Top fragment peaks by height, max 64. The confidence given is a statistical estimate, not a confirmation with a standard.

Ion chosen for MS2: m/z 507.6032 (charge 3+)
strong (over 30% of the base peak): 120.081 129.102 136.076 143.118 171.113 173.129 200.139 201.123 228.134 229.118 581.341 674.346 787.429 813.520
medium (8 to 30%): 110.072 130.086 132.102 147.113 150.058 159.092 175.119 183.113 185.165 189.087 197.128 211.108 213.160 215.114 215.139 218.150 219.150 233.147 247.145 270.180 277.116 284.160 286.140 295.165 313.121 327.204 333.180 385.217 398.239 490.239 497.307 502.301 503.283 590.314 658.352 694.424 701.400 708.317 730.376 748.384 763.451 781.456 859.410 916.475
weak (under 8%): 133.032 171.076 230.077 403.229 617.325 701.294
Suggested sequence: AVVQVFEGTSGIDAK, 0.99
Modifications: none; Molecular formula: C67H109N17O23; Calculated monoisotopic mass: 1519.7882 Da; Precursor error: -0.3 ppm; Matched intensity: 40%; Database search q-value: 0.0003; Protein: Vacuolar proton pump subunit B (NEMVEDRAFT_v1g99968, A7S0L1); Location: 75-89; Species: Nematostella vectensis; Observed mass: 1519.788 Da
Peak assignments: y1 at 147.113 | y2 at 218.150 | y3 at 333.180 | y5 at 503.283 | y6 at 590.314 | y8 at 748.384 | b2 at 171.113 | b3 at 270.180 | b4 at 398.239 | b5 at 497.307 | y1-H2O at 129.102 | y1-NH3 at 130.086 | y2-H2O at 200.139 | y2-NH3 at 201.123 | y8-H2O at 730.376 | y9-H2O at 859.410 | a2 at 143.118 | internal-GID at 286.140 | internal-VVQ at 327.204 | Imm-F at 120.081

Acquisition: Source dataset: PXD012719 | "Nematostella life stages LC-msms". Biological source: Nematostella vectensis. Enzymatic digestion was performed using trypsin. Which instrument? Q Exactive. Multiply charged fragments may be listed at their singly charged m/z, since the data were charge-deconvoluted.